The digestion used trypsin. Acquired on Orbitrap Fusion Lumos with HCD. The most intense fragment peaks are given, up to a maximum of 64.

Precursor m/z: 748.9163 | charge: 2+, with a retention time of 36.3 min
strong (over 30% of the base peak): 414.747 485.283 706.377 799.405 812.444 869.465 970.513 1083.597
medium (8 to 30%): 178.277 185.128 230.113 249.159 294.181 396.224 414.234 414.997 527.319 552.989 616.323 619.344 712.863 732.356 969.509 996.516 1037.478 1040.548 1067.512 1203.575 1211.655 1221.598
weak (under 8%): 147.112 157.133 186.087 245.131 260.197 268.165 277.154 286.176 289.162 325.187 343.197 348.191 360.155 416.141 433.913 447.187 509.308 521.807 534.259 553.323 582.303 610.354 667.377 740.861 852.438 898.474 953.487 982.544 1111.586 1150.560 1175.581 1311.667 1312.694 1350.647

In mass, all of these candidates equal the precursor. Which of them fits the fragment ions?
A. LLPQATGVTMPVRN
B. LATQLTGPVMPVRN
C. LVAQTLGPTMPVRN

The answer is LATQLTGPVMPVRN, option B. Matches among the b and y ions: 3 for A, 13 for B and 3 for C.

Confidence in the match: high, 99%
Labelled peaks: 157.133 a2, 185.128 b2, 230.113 int TQ, 268.165 b3-H2O, 286.176 b3, 289.162 y2, 325.187 int TQL-H2O, 343.197 int TQL, 396.224 b4-H2O, 414.234 b4, 485.283 y4, 509.308 b5-H2O, 527.319 b5, 610.354 b6-H2O, 616.323 y5, 667.377 b7-H2O, 812.444 y7, 852.438 y8-NH3, 869.465 y8, 953.487 y9-NH3, 970.513 y9, 1083.597 y10, 1211.655 y11, 1312.694 y12